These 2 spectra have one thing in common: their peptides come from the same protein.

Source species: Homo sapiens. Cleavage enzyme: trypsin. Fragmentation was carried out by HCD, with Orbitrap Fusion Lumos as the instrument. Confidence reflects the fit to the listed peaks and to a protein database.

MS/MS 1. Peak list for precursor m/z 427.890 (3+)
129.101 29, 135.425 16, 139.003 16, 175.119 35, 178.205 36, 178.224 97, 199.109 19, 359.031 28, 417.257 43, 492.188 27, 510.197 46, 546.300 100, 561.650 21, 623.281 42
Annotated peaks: y3 546.300, b4 510.197, y2 417.257, b5 623.281, y1 175.119, b4-H2O 492.188
Possible peptides:
  EHDQLIEK(+114.04)R, firm, 99%

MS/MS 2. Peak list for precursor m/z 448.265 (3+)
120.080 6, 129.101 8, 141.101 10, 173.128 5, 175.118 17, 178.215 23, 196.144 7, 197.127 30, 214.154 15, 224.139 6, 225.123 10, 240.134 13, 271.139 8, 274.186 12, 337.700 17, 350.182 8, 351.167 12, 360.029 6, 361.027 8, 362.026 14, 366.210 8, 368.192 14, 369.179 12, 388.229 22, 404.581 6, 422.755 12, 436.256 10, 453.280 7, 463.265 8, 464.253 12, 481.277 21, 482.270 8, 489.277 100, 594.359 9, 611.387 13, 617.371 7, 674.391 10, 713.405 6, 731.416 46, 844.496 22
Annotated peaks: y4 489.277, y5 731.416, y3 388.229, y6 844.496, b5-H2O 481.277, y1 175.118, a2 214.154, b4-H2O 368.192, y6 2+ 422.755, y2 274.186, b4-NH3 369.179, b2-NH3 225.123, b6-H2O 594.359, y5 2+ 366.210, y5-H2O 713.405, b2-H2O 224.139
Possible peptides:
  QLGSILK(+114.04)TNVR, firm, 99%

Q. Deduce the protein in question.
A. Exportin-1 (XPO1, O14980).

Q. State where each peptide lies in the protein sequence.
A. EHDQLIEKR (332-340), QLGSILKTNVR (687-697).

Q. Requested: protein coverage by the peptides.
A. Coverage by residue: 20 of 1071 (2%).